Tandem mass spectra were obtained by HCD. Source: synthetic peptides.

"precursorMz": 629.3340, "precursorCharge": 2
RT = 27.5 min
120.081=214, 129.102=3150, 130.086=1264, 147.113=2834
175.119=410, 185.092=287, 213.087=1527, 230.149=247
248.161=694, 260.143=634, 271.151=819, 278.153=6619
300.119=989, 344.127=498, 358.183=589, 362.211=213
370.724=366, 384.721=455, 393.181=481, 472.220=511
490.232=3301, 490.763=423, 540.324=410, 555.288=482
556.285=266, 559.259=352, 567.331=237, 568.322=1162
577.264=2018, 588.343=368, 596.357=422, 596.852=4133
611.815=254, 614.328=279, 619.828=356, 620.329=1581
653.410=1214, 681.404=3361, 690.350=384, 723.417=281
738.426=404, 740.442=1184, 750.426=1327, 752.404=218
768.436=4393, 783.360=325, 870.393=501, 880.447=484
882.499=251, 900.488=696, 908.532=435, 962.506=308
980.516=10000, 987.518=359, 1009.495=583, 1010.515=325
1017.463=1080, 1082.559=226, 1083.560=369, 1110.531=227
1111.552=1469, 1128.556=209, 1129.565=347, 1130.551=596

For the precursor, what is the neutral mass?
It comes to 1256.653 Da, via (m/z − 1.00728) × 2.

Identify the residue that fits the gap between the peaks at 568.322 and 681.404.
The residue matching the gap of 113.082 is leucine or isoleucine (L/I), residue mass 113.084.

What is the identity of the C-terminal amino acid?
That is lysine (K).

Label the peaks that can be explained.
129.10 y1-H2O, 130.09 y1-NH3, 147.11 y1, 185.09 internal-SP, 213.09 internal-PD, 260.14 y2-H2O, 271.15 b3, 278.15 y2, 300.12 internal-SPD, 344.13 internal-PDM, 358.18 b4, 384.72 b8 2+, 393.18 y3, 472.22 y4-H2O, 490.23 y4, 490.76 b10 2+, 540.32 a6, 556.29 b11 2+, 559.26 y5-H2O, 568.32 b6, 577.26 y5, 620.33 precursor-H2O 2+, 653.41 a7, 681.40 b7, 690.35 y6, 740.44 a8, 750.43 b8-H2O, 768.44 b8, 900.49 y8, 962.51 b10-H2O, 980.52 b10, 987.52 y9, 1083.56 a11, 1111.55 b11

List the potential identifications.
GGRSPLLSPDMK [0.99]

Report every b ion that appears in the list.
b3, b4, b6, b7, b8, b10 and b11.

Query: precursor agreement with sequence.
Expected m/z 629.3346; deviation -1.0 ppm.